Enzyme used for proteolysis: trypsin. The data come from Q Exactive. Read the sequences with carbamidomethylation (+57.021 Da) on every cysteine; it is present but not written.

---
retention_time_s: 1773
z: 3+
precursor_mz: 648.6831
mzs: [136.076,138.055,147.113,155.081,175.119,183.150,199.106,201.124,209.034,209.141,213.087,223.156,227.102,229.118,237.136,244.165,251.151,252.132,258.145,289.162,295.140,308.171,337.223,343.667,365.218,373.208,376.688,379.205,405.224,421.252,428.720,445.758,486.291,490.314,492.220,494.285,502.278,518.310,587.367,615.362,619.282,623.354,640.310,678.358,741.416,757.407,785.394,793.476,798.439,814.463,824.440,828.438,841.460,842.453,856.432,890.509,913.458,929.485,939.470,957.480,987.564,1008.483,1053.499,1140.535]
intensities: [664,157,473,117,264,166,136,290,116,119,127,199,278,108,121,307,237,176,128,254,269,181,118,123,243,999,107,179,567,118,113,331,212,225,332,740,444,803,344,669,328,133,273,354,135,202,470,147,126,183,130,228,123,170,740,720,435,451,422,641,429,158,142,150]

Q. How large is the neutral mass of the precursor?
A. 1943.027 Da, found by subtracting 1.00728 from the m/z and multiplying the difference by 3.

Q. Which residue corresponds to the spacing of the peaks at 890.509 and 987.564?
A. The spacing of 97.055 matches proline (P), whose residue mass is 97.053.

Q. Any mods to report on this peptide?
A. No modifications to list.

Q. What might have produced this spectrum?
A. DGYRPPVATPPGIHIPEK, 0.99

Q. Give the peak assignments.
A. imm. Y at 136.076, y1 at 147.113, internal-PG at 155.081, internal-TP at 199.106, internal-IH-CO at 223.156, internal-PE at 227.102, internal-IH at 251.151, internal-PPG at 252.132, y2-H2O at 258.145, b5++ at 295.140, internal-GIH at 308.171, b6++ at 343.667, internal-PPVA at 365.218, y3 at 373.208, internal-PGIH at 405.224, b8++ at 428.720, y8++ at 445.758, y4 at 486.291, b4 at 492.220, y9++ at 494.285, internal-PPGIH at 502.278, internal-PGIHI at 518.310, internal-PPGIHI at 615.362, y5 at 623.354, b7 at 785.394, a8 at 828.438, b8 at 856.432, y8 at 890.509, a9 at 929.485, b9-H2O at 939.470, b9 at 957.480, y9 at 987.564

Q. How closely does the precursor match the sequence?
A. Theoretical m/z 648.6828; mass error +0.5 ppm.

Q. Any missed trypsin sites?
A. No missed cleavages.

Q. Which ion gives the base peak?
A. The ion y3 gives the peak at m/z 373.208; it corresponds to the last 3 residues (PEK), charge 1+.